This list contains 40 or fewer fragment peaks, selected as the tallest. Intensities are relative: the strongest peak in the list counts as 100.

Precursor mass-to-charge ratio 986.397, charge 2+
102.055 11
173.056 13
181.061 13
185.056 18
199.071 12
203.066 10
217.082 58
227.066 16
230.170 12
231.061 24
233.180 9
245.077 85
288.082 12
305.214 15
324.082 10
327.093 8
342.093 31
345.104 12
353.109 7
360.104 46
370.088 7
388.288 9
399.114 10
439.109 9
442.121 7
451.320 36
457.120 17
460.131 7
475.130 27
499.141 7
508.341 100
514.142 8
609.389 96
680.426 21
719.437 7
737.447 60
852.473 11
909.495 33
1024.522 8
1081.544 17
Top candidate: DEDDEDGDGDGDGATGK(tmtpro)
Probability correct: 0.99
Close rivals: nothing close
Explained intensity: 83%; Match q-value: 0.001; Precursor neutral mass: 1970.779 Da
Explained peaks:
- immonium E, 102.055
- internal DG, 173.056
- internal DD-28, 203.066
- a2, 217.082
- b2-18, 227.066
- internal DD, 231.061
- b2, 245.077
- internal DGD, 288.082
- intact tag, 305.214
- b3-18, 342.093
- internal DGDG, 345.104
- b3, 360.104
- y1, 451.320
- b4-18, 457.120
- b4, 475.130
- y2, 508.341
- y3, 609.389
- y4, 680.426
- y5-18, 719.437
- y5, 737.447
- y6, 852.473
- y7, 909.495
- y8, 1024.522
- y9, 1081.544

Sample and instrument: The sample was sourced from Homo sapiens. The sample: strain: HEK293; material: cells; fraction: 8. Digest: trypsin. For these measurements the instrument was Q Exactive and fragmentation was done by HCD.